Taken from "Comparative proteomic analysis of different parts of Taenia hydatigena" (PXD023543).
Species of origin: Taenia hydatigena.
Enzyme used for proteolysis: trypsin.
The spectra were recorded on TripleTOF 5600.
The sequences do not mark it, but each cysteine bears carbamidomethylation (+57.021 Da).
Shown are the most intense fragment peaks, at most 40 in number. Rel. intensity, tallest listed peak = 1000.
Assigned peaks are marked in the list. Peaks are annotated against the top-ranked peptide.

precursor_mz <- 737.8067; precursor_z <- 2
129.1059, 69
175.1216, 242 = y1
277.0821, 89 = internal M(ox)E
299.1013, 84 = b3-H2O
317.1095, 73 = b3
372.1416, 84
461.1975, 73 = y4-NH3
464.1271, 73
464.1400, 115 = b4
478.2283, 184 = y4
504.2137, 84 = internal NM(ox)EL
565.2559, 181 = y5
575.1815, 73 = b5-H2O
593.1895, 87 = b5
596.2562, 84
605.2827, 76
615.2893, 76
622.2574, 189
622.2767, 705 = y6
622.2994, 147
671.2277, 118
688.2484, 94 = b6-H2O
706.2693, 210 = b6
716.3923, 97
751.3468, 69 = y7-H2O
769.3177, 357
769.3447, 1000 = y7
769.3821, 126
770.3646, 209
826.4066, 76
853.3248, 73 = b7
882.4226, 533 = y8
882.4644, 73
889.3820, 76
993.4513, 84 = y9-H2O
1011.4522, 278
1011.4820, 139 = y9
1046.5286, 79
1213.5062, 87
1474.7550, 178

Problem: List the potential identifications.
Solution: DSNM(ox)ELFGSSTDR
ID confidence: very high

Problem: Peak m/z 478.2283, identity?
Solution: The peak at m/z 478.2283 is assigned to y4, which represents the last 4 residues (STDR), charge 1+.

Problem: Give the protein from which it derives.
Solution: Severin (TcWFU_005305, A0ABR4QSQ2, Taenia crassiceps), residues 14 to 26.

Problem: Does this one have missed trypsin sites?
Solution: None were missed.